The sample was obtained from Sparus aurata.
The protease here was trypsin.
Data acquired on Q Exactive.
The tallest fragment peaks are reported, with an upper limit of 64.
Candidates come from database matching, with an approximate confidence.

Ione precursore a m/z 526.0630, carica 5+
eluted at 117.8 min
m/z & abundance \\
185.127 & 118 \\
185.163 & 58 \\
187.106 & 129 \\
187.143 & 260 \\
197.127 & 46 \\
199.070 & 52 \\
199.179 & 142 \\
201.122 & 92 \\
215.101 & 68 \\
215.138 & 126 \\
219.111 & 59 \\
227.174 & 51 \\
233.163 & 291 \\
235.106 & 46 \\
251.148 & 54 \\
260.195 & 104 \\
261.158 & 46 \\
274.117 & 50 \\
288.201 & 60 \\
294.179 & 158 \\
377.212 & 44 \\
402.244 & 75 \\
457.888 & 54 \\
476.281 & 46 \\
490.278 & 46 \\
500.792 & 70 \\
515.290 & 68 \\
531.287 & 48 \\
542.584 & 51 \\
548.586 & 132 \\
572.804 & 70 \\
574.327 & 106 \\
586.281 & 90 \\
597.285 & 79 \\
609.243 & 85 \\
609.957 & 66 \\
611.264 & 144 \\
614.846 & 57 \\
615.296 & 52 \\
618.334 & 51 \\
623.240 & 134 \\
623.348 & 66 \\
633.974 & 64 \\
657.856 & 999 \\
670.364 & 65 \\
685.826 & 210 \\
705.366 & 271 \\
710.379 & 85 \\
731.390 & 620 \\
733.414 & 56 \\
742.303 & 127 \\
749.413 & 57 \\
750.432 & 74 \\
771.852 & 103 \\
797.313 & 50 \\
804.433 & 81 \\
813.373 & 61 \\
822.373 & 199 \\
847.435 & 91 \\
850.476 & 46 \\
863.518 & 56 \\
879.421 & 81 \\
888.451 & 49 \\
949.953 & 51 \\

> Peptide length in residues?
Residues: 24.

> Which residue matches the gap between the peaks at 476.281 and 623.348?
Spacing 147.067 -> phenylalanine (F), residue mass 147.068.

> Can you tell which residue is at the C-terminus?
Arginine, symbol R.

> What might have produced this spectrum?
TIDVDALAAITGDHRDDHSFVTTR (confidence 99%)

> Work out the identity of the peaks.
m/z 187.143: a2
m/z 197.127: b2-H2O
m/z 215.138: b2
m/z 377.212: y3
m/z 476.281: y4
m/z 548.586: y14(3+)
m/z 586.281: y15(3+)
m/z 597.285: b6-H2O
m/z 609.957: y16(3+)
m/z 615.296: b6
m/z 623.348: y5
m/z 685.826: y11(2+)
m/z 710.379: y6
m/z 771.852: y13(2+)
m/z 813.373: y14-H2O(2+)
m/z 822.373: y14(2+)
m/z 847.435: y7
m/z 949.953: y17(2+)

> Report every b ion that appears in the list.
b2 and b6.

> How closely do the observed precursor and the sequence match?
The m/z calculates to 526.0629, so the error is +0.1 ppm.

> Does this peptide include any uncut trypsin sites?
1, located after R15.

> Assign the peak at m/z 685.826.
That peak, m/z 685.826, is y11(2+): the last 11 residues (HRDDHSFVTTR), charge 2+.